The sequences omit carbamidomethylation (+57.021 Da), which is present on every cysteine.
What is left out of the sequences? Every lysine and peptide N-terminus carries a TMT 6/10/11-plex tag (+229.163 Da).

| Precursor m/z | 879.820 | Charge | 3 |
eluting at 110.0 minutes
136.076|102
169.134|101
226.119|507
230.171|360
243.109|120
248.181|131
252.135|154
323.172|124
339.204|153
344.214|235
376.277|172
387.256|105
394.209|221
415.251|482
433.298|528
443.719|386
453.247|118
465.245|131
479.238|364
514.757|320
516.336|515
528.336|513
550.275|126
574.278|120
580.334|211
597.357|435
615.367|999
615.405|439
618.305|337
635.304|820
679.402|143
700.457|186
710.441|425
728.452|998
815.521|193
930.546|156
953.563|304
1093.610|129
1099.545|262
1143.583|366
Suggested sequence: NAISLPQLNQATYDSLVM[Oxidation]GK
Conf.: 0.99
Other contenders: -
Calculated monoisotopic mass: 2636.4249 Da | Cleavages seen: 10 of 19 | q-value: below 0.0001 | Protein match: Cdc42 effector protein 1 (Cdc42ep1, Q91W92) | Taxon: Mus musculus | Precursor neutral mass: 2636.438 Da
Fragment assignments: 136.076 -> imm(Y), 226.119 -> internal PQ, 230.171 -> intact tag, 243.109 -> internal NQ, 339.204 -> internal LPQ, 344.214 -> b1, 376.277 -> y1, 387.256 -> a2, 415.251 -> b2, 433.298 -> y2, 453.247 -> internal PQLN, 516.336 -> y3-64, 528.336 -> b3, 580.334 -> y3, 597.357 -> b4-18, 615.367 -> b4, 615.405 -> y4-64, 679.402 -> y4, 700.457 -> a5, 710.441 -> b5-18, 728.452 -> b5, 815.521 -> y6-64, 930.546 -> y7-64, 953.563 -> b7, 1093.610 -> y8-64

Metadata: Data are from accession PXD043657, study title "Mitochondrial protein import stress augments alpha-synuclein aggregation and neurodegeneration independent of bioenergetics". Sample from Mus musculus. The sample: material: spinal cord, Triton X-100 insoluble fraction; extract: 0.5% Triton X-100 insoluble fraction. Protein cleavage by trypsin. Data acquired on Orbitrap Fusion Lumos.